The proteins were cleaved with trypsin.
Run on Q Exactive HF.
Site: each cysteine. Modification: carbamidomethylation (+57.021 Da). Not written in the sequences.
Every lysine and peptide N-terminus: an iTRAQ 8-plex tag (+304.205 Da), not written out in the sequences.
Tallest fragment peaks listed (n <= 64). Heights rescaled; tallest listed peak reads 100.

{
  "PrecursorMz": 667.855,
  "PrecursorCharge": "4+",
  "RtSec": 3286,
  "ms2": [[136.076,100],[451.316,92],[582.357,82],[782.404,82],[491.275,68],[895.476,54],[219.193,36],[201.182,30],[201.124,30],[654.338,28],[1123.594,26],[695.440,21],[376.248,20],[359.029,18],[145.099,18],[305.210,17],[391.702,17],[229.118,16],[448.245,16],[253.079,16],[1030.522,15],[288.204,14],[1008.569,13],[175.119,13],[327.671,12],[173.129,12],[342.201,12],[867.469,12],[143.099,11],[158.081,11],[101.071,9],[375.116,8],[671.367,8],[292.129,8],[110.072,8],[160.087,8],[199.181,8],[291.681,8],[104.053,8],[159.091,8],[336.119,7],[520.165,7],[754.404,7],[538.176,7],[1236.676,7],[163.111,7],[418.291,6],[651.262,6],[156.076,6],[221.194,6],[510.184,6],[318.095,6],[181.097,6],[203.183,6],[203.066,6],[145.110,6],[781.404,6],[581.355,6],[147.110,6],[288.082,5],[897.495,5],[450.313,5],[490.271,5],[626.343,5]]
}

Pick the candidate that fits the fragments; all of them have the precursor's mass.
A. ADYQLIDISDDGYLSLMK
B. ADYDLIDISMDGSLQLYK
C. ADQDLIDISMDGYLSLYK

A = ADYQLIDISDDGYLSLMK. Matched fragment ions of the b and y series: 12 for A, 4 for B and 3 for C.

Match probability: 99%
Peaks accounted for: imm(Y) 136.076, y1 451.316, y2 582.357, b4 782.404, b2 491.275, b5 895.476, IS internal 201.124, b3 654.338, b7 1123.594, y3 695.440, b1 376.248, cleaved tag 305.210, ID internal 229.118, b6 1008.569, IS-28 internal 173.129, LID internal 342.201, imm(Q) 101.071, SDDG internal 375.116, YQ internal 292.129, y2(2+) 291.681, imm(M) 104.053, DGY internal 336.119, a4 754.404, b8 1236.676, SD internal 203.066, DDG internal 288.082, a3 626.343